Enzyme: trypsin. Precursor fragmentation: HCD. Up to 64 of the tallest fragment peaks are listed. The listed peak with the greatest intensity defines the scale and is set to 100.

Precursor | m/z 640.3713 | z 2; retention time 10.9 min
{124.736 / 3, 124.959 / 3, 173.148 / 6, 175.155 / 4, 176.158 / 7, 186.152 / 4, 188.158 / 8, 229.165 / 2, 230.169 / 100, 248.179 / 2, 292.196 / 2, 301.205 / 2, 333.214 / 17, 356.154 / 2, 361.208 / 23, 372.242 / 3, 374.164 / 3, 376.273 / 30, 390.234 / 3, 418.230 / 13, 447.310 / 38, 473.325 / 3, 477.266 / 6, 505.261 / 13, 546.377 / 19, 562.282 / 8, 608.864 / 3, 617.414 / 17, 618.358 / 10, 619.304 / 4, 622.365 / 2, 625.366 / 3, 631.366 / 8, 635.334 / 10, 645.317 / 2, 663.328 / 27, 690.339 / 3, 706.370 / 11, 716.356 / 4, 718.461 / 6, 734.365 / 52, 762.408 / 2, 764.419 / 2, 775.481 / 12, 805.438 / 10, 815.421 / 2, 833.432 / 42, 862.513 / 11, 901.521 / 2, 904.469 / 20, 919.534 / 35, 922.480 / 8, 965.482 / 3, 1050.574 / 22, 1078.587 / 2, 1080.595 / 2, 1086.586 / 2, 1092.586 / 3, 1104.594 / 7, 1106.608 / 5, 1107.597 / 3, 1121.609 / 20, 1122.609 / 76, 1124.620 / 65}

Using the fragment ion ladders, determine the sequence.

At charge 2+, a precursor m/z of 640.3713 gives a neutral mass of 1278.728 Da.

The y ions, taken from the C-terminus, build up from water plus a proton (19.018):
y1 376.273: +357.255 = K(+229.16)
y2 447.310: +71.037 = A
y3 546.377: +99.067 = V
y4 617.414: +71.037 = A
y5 718.461: +101.047 = T
y6 775.481: +57.020 = G
y7 862.513: +87.032 = S
y8 919.534: +57.021 = G
Step from the final y ion to the whole peptide (MH+): 360.20 = M with the terminal +229.16

b ladder, starting at 1.007 for a proton, read from the N-terminus:
b1 361.208: +360.201 = M with the terminal +229.16
b2 418.230: +57.022 = G
b3 505.261: +87.031 = S
b4 562.282: +57.021 = G
b5 663.328: +101.046 = T
b6 734.365: +71.037 = A
b7 833.432: +99.067 = V
b8 904.469: +71.037 = A
Remaining mass between the last b ion and MH+ - H2O: 357.26 = K(+229.16)

Match: [TMT6plex]-MGSGTAVAK[TMT6plex], calculated mass 1278.737 Da.

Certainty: 99%
Annotation: {"y1": 376.27, "y2": 447.31, "y3": 546.38, "y4": 617.41, "y5": 718.46, "y6": 775.48, "y7": 862.51, "y8": 919.53, "b1": 361.21, "b2": 418.23, "b3": 505.26, "b4": 562.28, "b5": 663.33, "b6": 734.37, "b7": 833.43, "b8": 904.47, "y8-H2O": 901.52, "b5-H2O": 645.32, "b6-H2O": 716.36, "b7-H2O": 815.42, "a1": 333.21, "a2": 390.23, "a3": 477.27, "a5": 635.33, "a6": 706.37, "a7": 805.44, "parent-H2O++": 631.37, "whole tag": 230.17}